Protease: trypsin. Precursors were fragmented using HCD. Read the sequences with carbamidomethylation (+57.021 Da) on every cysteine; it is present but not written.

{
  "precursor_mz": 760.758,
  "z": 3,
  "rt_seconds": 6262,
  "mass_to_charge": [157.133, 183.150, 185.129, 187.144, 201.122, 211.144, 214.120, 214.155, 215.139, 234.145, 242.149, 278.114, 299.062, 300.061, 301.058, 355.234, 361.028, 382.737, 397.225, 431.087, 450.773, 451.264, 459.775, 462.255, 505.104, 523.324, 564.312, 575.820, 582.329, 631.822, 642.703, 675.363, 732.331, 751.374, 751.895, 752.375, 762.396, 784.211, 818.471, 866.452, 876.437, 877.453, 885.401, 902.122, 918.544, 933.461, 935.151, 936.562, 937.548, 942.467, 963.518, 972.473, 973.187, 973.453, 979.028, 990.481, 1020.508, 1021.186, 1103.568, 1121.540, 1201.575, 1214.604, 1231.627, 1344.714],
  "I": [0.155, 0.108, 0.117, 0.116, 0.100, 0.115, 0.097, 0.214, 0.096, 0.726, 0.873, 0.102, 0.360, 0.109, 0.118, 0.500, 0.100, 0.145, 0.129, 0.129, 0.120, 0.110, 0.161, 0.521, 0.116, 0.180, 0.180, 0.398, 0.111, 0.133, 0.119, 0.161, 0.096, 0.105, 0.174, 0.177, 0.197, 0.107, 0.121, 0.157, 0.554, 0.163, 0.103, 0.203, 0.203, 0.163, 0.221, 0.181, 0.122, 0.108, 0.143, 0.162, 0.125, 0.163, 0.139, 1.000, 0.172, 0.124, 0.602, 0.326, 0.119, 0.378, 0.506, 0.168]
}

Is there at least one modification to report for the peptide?
No, nothing to report.

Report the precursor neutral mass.
Using (m/z − 1.00728) × 3, the mass is 2279.252 Da.

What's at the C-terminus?
Residue: lysine (K).

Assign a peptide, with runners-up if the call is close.
1. QLLPALQATLQLNNSNVDISK (0.98)

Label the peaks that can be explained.
y9 (990.481); b2 (242.149); y2 (234.145); y10 (1103.568); y8 (876.437); y4 (462.255); y11 (1231.627); b3 (355.234); y11-NH3 (1214.604); a2 (214.155); b9-H2O (918.544); y7 (762.396); b5 (523.324); y12 (1344.714); y9-NH3 (973.453); y9-H2O (972.473); y6 (675.363); AL-CO internal (157.133); y18 2+ (963.518); b8-NH3 (818.471); AL internal (185.129); TL-CO internal (187.144); LP internal (211.144); LP-CO internal (183.150); IS internal (201.122); NV internal (214.120); TL internal (215.139)

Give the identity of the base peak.
At m/z 990.481 the ion is y9, which denotes the last 9 residues (NNSNVDISK), charge 1+.